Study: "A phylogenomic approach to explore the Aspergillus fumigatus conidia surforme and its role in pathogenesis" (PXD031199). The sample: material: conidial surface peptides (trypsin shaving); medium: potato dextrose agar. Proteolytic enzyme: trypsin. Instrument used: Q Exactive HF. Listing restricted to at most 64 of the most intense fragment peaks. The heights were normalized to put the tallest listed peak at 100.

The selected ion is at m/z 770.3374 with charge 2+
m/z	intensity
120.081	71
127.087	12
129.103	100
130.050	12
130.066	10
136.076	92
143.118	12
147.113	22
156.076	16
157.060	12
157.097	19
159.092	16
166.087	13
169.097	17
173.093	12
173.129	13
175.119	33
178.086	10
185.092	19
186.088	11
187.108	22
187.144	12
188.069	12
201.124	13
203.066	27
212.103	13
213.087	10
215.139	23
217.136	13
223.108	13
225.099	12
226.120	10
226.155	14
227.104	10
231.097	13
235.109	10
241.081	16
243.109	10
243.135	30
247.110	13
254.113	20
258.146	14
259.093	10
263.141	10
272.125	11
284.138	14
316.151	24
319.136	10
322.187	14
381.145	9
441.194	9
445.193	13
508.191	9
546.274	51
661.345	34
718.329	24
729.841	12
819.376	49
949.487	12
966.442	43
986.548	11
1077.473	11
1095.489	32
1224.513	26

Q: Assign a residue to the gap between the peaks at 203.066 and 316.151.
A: Between the peaks lies a gap of 113.085, matching leucine or isoleucine (L/I), for which the residue mass is 113.084.

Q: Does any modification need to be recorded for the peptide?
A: None to report.

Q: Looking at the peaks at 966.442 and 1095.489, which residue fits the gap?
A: The observed gap, 129.047, agrees with the residue mass of glutamate (E), 129.043.

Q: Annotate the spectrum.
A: immonium F 120.081; y1 175.119; b2 203.066; b3 316.151; y2 322.187; b4 445.193; y4 546.274; y6 718.329; y7 819.376; y8 966.442; y9-H2O 1077.473; y9 1095.489; y10 1224.513

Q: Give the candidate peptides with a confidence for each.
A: SDIEEFTGDSHFR
P(correct): 99%
Lower-ranked matches: none found

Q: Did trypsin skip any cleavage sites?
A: Zero.

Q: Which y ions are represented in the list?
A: y1, y2, y4, y6, y7, y8, y9 and y10.

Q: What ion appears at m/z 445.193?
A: The ion observed at m/z 445.193 is b4. It represents the first 4 residues (SDIE), charge 1+.

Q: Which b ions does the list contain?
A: b2, b3 and b4.